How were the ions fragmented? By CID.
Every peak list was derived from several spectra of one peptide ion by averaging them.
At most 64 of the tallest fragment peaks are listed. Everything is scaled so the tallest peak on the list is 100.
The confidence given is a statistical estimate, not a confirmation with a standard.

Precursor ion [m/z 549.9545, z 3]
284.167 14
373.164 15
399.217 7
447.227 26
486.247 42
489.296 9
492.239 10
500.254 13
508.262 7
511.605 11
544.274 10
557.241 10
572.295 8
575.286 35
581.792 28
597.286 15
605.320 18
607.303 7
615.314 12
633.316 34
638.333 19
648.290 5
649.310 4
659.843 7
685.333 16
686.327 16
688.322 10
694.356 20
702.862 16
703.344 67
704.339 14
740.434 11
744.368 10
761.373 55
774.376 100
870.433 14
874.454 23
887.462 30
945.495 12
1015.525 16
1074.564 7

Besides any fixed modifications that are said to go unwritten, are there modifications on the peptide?
No, none to report.

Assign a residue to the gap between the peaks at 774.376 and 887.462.
With a residue mass of 113.084, leucine or isoleucine (L/I) matches the gap of 113.086.

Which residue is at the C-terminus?
Residue: lysine (K).

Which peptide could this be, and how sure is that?
DKELFQLAQQYHK (confident)

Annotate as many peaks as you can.
284.167  y2
447.227  y3
575.286  y4
703.344  y5
774.376  y6
887.462  y7
1015.525  y8
508.262  y8^2
581.792  y9^2
638.333  y10^2
702.862  y11^2
511.605  y12^3
373.164  b3
486.247  b4
633.316  b5
761.373  b6
874.454  b7
945.495  b8
686.327  y5-17
870.433  y7-17
694.356  y11-17^2
615.314  b5-18
605.320  a5
544.274  prec-17^3
557.241  QQYH internal
704.339  y5+i